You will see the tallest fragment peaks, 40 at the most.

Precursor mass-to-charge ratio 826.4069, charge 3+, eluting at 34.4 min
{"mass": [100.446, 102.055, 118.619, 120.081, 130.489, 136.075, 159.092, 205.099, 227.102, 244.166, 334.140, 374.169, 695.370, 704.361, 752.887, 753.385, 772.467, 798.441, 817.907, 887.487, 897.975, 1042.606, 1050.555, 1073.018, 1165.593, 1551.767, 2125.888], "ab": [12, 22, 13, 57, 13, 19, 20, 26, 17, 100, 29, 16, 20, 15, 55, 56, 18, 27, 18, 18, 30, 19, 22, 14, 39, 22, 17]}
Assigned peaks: 244.166 y2, 897.975 y17^2+, 1165.593 y21^2+, 205.099 b2, 334.140 b3, 102.055 imm(E), 120.081 imm(F), 136.075 imm(Y), 159.092 imm(W)
Best hit: FGEYWAIDYAGYPIKGSTVDPK, probability 0.60 / other, probability 0.40
Neutral mass: 2476.199 Da

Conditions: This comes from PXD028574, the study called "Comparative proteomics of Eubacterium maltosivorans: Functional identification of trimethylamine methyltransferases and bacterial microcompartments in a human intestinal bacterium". Species of origin: Eubacterium maltosivorans. Sample conditions: material: cells; medium: basal medium with 2.5 g/L peptone and 2.5 g/L yeast extract; treatment: carnitine; dose: 20 mM; time: late exponential phase. Proteins were subjected to digestion with trypsin. Instrument = Orbitrap Exploris 480; fragmentation = HCD.